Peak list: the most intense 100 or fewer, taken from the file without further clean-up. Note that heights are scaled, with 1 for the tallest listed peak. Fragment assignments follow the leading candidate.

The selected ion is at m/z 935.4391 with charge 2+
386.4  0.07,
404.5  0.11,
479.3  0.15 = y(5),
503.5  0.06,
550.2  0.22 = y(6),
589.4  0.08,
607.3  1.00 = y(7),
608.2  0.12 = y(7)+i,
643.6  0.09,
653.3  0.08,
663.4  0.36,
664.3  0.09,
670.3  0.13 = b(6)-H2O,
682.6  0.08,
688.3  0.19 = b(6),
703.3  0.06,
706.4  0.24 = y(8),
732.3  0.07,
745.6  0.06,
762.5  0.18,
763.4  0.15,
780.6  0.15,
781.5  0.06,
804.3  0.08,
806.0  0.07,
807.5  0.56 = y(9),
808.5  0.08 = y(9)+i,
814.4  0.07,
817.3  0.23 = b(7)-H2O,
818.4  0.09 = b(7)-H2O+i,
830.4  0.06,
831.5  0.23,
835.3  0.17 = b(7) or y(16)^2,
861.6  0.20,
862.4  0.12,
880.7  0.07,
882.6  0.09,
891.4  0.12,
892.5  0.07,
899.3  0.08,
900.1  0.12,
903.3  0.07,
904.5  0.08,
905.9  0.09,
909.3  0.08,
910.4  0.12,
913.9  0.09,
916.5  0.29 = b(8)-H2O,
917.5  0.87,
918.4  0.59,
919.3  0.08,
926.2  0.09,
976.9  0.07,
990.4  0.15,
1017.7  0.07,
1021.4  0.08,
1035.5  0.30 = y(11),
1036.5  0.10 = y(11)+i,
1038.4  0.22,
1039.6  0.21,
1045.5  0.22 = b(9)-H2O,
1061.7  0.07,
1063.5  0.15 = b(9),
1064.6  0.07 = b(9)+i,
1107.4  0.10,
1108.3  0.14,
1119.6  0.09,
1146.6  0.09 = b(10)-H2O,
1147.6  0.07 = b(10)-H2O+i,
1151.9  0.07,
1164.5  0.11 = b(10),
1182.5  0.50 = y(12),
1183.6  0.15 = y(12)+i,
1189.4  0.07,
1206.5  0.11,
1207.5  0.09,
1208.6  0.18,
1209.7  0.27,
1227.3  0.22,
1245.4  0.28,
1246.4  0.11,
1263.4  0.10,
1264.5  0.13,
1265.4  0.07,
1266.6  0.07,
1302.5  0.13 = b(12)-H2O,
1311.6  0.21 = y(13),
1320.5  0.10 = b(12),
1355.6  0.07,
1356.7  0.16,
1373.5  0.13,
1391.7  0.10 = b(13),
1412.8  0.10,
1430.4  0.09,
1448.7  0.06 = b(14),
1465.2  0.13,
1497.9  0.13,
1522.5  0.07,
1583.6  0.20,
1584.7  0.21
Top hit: SLGDWEFVETVGAGSMGK
Certainty: high, 99%
Elemental formula: C82H124N20O28S
Precursor mass error: +1.2 ppm
Matched intensity: 38%
Bond coverage: 9 of 17
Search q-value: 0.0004
Source protein: Serine/threonine protein kinase KIN1 (KIN1, P13185)
Organism: Saccharomyces cerevisiae

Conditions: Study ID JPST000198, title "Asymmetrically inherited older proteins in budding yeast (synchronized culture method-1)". In terms of species, the sample is from Saccharomyces cerevisiae. Alpha-factor G1 arrest, one synchronized cycle with stable isotope amino acid pulse labelling of new proteins, separation of mother and daughter cells, protein fractionation into up to 24 fractions, LC-MS/MS on LTQ Orbitrap. Experimental condition: material: mother cells; treatment: alpha-factor synchronization; time: one cell cycle after G1 release; fraction: fraction 2. The proteins were cleaved with trypsin. MS/MS acquired on LTQ Orbitrap. The fragment scans are low resolution (about ±0.5 m/z).